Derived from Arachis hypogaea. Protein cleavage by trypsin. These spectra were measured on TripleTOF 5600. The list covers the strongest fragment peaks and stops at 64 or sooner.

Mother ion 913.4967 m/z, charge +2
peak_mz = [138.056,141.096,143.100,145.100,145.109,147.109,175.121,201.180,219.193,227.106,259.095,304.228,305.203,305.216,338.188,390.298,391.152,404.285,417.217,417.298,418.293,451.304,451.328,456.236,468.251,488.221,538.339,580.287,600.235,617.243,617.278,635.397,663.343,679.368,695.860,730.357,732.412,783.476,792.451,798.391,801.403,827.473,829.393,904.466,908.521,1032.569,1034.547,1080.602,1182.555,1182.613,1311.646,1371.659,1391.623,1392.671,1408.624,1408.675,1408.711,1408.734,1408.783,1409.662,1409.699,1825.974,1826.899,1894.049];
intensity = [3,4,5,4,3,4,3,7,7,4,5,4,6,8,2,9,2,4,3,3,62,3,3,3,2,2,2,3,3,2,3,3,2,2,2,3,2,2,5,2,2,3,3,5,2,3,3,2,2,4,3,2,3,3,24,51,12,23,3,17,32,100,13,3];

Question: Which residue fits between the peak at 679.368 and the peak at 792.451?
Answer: The residue matching the gap of 113.083 is leucine or isoleucine (L/I), residue mass 113.084.

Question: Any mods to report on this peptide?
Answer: The answer is yes: an iTRAQ 8-plex tag on the N-terminus.

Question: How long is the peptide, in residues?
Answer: Its length is 12 residues.

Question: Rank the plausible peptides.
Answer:
1. [iTRAQ8plex]-IPEFNELVYQNR [secure, 99%]

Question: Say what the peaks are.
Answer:
418.293,b1
1408.675,y11
390.298,a1
305.216,whole tag
792.451,y6
904.466,y7-NH3
1182.613,y9
580.287,y4
175.121,y1
417.217,y3
1034.547,b6
1311.646,y10
679.368,y5

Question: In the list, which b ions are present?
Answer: b1 and b6.

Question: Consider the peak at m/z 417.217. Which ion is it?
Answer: Identity of m/z 417.217: y3 - the last 3 residues (QNR), charge 1+.

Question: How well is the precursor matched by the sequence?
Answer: Calc. m/z 913.4911, error +6.1 ppm.